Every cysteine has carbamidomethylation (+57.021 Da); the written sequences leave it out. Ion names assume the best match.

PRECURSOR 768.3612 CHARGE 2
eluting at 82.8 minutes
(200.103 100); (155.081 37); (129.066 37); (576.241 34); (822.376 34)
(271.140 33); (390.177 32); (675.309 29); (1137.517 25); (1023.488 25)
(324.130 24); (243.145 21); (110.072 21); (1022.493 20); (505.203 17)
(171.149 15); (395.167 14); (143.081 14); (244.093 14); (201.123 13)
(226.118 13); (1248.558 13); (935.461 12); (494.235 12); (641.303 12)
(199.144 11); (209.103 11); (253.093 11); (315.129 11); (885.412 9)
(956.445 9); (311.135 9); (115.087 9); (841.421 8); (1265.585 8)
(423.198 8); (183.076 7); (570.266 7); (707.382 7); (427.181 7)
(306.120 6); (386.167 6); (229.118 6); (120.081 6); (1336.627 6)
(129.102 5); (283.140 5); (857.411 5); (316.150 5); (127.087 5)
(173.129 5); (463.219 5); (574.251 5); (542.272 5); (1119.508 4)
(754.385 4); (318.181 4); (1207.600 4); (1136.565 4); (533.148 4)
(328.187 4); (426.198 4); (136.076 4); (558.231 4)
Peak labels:
390.177,y3 +HAY
505.203,y4 +D
576.241,y5 +A
675.309,y6 +V
822.376,y7 +F
935.461,y8 +L
1022.493,y9 +S
1137.517,y10 +D
1265.585,y11 +Q
1336.627,y12 +A
129.066,b2 +GA
200.103,b3 +A
271.140,b4 +A
558.231,y5-H2O
1119.508,y10-H2O
1248.558,y11-NH3
243.145,a4
115.087,AA-CO internal
143.081,AA internal
173.129,SL-CO internal
201.123,SL internal
209.103,HA internal
244.093,QD internal
253.093,DH internal
315.129,AQD internal
316.150,DSL internal
318.181,FVA internal
324.130,ADH internal
386.167,AAQD internal
395.167,ADHA internal
423.198,VADH internal
463.219,DSLF internal
110.072,immonium H
120.081,immonium F
136.076,immonium Y
Suggested sequence: GAAAQDSLFVADHAY, very strong, 99%
Modified residues: none
Monoisotopic mass: 1534.7052 Da
Bonds covered: 11 of 14
Protein: Fructose-bisphosphate aldolase (LOC127355783, A0A8C4F7V1)
Location: 350-364
Protein's organism: Dicentrarchus labrax
Likely interfering peptide: VVEALSNDGQLFSR (2+, m/z 767.90): b2 199.144, b3 328.187, y6 707.382, y9 1023.488, y10 1136.565, y11 1207.600

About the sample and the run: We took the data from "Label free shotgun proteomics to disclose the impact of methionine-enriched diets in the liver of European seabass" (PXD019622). The sample analysed here came from Dicentrarchus labrax. Recorded for this sample: material: liver; time: 85 days of feeding. The peptides result from digestion with trypsin. Instrument | Q Exactive.